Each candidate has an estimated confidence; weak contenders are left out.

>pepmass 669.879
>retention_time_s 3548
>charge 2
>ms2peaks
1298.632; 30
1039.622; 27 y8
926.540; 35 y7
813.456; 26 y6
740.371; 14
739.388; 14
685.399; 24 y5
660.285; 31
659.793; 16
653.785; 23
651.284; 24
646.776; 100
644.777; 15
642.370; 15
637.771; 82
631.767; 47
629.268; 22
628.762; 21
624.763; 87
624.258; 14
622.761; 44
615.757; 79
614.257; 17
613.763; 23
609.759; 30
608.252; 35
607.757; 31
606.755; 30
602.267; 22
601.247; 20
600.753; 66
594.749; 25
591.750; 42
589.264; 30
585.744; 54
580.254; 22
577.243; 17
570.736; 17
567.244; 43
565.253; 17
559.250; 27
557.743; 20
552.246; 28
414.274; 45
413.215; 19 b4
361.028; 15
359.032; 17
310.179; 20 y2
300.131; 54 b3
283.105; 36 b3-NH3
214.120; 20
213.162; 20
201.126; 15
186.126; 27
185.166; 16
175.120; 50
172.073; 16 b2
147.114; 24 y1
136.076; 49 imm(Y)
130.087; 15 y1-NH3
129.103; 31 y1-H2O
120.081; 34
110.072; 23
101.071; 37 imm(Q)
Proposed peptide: NGQLIQYVLYK (0.99)
Mods: none
Formula: C63H99N15O17
Calculated mass: 1337.7343 Da
Organism: Saccharomyces cerevisiae
Stretches of unproven order: N1-G2, Y7-L9

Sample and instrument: Sampled organism(s): Saccharomyces cerevisiae. Sample details: material: mitochondria; genotype: fmp40 deletion; method: Orbitrap Exploris 480, DDA positive mode. Proteins were proteolysed with trypsin. Precursors were fragmented using HCD.